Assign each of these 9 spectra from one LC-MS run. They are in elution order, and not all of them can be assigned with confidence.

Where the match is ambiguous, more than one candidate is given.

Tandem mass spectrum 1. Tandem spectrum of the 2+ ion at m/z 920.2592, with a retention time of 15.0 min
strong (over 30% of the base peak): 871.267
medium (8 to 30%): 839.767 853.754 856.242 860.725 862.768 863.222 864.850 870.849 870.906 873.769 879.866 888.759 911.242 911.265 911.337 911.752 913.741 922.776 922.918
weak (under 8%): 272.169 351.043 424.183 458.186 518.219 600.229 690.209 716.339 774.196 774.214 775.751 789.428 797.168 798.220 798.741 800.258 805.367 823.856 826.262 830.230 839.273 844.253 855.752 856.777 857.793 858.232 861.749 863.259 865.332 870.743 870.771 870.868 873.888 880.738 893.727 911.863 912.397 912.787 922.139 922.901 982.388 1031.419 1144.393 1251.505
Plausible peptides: no reliable match
Measured neutral mass: 1838.504 Da

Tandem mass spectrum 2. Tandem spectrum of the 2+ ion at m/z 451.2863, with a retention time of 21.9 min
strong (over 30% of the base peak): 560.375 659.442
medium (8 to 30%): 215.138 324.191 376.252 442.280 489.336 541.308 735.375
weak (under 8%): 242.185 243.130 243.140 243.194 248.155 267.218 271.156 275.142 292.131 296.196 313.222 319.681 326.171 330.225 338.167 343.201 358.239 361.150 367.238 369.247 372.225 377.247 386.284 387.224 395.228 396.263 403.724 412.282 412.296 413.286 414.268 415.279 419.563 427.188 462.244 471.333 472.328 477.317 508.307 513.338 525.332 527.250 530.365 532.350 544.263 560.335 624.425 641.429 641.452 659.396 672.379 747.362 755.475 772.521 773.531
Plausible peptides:
1) EIVALKTK: 95%
Molecular formula: C41H76N10O12
Calculated mass: 900.5644 Da
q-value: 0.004
Taxon: Homo sapiens
Measured neutral mass: 900.558 Da
Annotation:
215.138 a2+
242.185 int(LK)
243.130 b2+
248.155 y2+
313.222 int(ALK)
324.191 b3-H2O+
330.225 y6++
358.239 y3-H2O+
376.252 y3+
395.228 b4-H2O+
414.268 int(ALKT)
442.280 precursor-H2O++
471.333 y4-H2O+
489.336 y4+
508.307 b5-H2O+
560.375 y5+
641.429 y6-H2O+
659.442 y6+
755.475 b7+
772.521 y7+

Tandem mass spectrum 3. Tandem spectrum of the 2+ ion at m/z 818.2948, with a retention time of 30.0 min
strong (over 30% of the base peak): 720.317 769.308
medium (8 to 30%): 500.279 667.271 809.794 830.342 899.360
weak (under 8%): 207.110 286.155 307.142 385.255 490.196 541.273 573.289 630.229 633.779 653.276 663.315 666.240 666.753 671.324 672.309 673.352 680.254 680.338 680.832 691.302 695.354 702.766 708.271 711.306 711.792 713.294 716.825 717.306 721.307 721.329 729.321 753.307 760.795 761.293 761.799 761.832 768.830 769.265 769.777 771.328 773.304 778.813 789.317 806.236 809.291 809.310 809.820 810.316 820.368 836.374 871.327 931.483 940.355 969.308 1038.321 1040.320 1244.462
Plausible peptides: unknown
Measured neutral mass: 1634.575 Da

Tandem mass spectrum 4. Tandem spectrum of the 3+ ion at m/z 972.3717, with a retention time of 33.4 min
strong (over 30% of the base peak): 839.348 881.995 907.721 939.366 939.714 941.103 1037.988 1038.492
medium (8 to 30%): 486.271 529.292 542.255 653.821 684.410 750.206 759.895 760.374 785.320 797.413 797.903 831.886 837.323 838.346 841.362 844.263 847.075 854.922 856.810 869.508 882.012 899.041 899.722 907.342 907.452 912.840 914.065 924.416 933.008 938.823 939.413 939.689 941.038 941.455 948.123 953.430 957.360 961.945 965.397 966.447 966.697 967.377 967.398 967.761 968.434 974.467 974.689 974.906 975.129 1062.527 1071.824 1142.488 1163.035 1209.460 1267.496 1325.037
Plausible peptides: unknown
Measured neutral mass: 2914.093 Da

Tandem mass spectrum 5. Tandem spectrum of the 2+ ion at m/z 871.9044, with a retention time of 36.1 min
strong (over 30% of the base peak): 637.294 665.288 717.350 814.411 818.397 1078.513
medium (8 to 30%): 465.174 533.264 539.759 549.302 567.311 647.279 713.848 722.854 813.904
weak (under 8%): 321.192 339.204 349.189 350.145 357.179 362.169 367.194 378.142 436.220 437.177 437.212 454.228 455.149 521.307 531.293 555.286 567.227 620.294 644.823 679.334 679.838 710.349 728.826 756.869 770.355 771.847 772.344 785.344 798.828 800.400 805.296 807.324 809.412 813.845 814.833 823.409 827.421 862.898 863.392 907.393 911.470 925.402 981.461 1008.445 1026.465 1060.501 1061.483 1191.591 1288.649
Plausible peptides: unassigned
Measured neutral mass: 1741.794 Da

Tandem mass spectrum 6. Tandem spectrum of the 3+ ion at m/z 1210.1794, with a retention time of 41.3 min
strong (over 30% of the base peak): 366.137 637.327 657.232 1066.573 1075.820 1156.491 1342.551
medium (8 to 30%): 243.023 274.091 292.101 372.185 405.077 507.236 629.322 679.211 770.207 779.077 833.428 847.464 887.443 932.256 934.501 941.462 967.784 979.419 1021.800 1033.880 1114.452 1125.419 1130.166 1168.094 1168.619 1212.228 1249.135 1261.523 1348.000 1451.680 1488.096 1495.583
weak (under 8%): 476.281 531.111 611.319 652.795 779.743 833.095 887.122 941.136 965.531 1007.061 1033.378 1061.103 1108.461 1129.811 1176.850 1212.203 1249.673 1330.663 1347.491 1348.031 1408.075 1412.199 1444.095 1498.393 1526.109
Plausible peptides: no confident match
Measured neutral mass: 3627.516 Da

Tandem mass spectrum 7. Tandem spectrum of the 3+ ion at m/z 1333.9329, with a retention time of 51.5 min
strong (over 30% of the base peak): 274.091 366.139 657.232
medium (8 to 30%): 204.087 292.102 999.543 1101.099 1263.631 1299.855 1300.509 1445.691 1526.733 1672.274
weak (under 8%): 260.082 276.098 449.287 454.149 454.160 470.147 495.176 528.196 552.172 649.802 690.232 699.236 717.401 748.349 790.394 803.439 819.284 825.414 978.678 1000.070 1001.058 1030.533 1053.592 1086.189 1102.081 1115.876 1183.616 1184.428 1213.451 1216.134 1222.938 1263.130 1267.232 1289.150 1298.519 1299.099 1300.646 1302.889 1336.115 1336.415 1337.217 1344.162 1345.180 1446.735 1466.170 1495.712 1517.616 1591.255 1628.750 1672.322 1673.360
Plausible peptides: no peptide assigned
Measured neutral mass: 3998.777 Da

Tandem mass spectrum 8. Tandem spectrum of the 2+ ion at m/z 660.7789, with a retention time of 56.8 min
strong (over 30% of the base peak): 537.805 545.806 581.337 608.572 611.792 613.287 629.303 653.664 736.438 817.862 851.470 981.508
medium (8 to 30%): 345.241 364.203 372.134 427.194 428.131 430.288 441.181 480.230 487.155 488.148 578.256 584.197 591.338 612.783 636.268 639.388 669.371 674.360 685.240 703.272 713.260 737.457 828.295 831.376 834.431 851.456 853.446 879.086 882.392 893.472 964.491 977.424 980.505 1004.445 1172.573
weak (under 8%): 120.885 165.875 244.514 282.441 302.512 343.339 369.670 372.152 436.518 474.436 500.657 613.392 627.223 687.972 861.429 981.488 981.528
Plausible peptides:
1) (+42.01)-S(+79.97)MEDPFFVVK: 60%
2) other: 40%
Measured neutral mass: 1319.543 Da
Annotation:
487.155 b4-H3PO4+
584.197 b5-H3PO4+
611.792 precursor-H3PO4++
639.388 y5+
736.438 y6+
834.431 y7-NH3+
851.470 y7+
977.424 b8-H3PO4+
980.505 y8+

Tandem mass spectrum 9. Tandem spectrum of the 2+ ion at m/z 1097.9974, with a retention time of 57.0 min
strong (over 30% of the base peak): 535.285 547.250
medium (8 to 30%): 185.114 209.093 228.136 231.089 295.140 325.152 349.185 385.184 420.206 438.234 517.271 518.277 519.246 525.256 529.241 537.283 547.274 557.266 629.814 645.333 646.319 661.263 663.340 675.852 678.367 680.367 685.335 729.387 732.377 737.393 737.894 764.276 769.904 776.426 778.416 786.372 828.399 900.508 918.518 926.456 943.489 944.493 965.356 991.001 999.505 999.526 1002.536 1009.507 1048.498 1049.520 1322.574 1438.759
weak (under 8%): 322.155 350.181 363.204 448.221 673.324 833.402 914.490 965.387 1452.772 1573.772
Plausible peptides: unassigned
Measured neutral mass: 2193.980 Da

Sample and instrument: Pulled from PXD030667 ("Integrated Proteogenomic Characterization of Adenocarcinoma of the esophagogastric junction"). Biological source: Homo sapiens. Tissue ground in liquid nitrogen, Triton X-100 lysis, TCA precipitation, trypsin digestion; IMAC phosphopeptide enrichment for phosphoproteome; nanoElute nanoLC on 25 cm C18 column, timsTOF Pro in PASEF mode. Cleaved with trypsin.